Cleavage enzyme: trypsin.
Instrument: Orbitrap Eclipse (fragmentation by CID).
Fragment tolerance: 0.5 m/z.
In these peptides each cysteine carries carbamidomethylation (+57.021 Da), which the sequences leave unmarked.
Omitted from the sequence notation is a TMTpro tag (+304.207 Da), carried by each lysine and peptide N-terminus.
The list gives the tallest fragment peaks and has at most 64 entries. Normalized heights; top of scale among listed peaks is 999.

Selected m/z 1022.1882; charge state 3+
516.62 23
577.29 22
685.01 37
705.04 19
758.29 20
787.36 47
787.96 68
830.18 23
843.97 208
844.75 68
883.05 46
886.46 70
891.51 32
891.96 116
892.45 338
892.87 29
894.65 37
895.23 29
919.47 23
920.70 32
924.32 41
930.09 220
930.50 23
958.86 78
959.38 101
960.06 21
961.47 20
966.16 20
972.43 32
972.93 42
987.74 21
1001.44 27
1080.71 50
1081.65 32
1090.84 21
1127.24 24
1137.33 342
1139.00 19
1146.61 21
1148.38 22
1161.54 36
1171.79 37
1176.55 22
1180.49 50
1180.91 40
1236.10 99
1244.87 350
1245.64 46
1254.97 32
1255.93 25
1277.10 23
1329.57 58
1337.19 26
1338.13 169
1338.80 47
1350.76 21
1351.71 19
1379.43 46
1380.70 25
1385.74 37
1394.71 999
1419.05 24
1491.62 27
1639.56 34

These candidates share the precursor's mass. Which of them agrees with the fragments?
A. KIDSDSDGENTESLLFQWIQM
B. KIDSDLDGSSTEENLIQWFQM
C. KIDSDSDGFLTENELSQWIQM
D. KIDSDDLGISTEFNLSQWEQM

Candidate C. Counting the matched b and y ions gives 8 for A, 2 for B, 17 for C and 2 for D.

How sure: 0.99
Marked peaks: 577.29 (y4), 843.97 (b10 2+), 894.65 (b11 2+), 959.38 (b12 2+), 1080.71 (b14 2+), 1137.33 (b15 2+), 1236.10 (b17-NH3 2+ or b17-H2O 2+), 1244.87 (b17 2+), 1338.13 (b18 2+), 1394.71 (b19 2+), 1491.62 (y12)